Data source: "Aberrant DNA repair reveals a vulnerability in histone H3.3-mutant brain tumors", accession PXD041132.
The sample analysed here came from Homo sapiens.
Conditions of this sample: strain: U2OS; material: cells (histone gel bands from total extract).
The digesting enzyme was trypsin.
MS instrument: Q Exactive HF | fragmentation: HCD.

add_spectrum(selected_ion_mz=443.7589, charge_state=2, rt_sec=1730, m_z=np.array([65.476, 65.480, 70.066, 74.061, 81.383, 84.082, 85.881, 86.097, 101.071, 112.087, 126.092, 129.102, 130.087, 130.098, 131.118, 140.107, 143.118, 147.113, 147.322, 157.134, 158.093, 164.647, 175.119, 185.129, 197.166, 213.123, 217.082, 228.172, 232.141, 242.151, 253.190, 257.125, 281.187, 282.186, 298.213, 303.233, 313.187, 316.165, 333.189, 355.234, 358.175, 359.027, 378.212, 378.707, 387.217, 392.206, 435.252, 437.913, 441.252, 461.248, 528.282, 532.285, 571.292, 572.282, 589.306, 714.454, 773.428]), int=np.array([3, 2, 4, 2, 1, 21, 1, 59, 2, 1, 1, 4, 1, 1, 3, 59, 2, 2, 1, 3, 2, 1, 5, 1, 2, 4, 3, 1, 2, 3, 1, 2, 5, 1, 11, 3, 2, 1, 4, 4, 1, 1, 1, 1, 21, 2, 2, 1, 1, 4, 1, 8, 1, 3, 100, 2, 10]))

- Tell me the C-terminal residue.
  It is arginine (R).

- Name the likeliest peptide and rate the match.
  LK[+56.0262]GAQTGR, probable, 90%

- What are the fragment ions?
  y6 at 589.306, L/I immonium at 86.097, y7^2+ at 387.217, b2 at 298.213, y7 at 773.428, y5 at 532.285, b2-NH3 at 281.187, y1 at 175.119, y3 at 333.189, b3 at 355.234, y4 at 461.248, internal K[+56.0262]G at 242.151, y6-NH3 at 572.282, y2 at 232.141, T immonium at 74.061, Q immonium at 101.071, internal K[+56.0262]GA at 313.187, y1-NH3 at 158.093, internal GAQ at 257.125, y7-NH3^2+ at 378.707, y3-NH3 at 316.165, y6-H2O at 571.292, R-NH3 immonium at 112.087, y7-H2O^2+ at 378.212, internal GAQT at 358.175

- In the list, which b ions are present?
  b2 and b3.

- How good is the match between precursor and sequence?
  The calculated m/z comes out at 443.7589, for an error of 0.0 ppm.

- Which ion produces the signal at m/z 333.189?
  Assignment for m/z 333.189: y3, i.e. the last 3 residues (TGR), charge 1+.

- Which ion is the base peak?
  Peak at m/z 589.306, assigned y6: the last 6 residues (GAQTGR), charge 1+.